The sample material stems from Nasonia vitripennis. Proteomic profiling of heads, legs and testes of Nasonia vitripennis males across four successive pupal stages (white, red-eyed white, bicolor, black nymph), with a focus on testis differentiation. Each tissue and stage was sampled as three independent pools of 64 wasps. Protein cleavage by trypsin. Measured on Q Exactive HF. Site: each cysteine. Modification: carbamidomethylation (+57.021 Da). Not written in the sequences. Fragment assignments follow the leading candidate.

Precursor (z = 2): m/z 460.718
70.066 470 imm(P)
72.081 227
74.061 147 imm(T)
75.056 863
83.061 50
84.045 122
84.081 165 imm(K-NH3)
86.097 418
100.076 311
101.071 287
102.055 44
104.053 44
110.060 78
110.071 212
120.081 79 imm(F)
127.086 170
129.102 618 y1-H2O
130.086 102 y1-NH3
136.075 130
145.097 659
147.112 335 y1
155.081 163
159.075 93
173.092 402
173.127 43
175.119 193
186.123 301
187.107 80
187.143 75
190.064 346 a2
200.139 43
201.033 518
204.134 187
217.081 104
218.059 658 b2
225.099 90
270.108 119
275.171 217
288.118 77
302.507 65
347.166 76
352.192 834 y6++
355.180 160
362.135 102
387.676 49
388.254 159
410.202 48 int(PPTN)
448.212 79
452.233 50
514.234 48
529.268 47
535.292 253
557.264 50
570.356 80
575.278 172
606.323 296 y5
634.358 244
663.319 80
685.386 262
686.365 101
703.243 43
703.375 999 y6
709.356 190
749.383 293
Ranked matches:
  GCPPTNFK (prob. 80%)
  anything else (prob. 20%)
Neutral mass: 919.421 Da
Likely interfering peptide: ATDVM[Oxidation]IAGK, charge 2, m/z 461.24; its peaks: 173.09 = b2, 204.13 = y2, 275.17 = y3, 288.12 = b3, 388.25 = y4, 535.29 = y5, 634.36 = y6, 749.38 = y7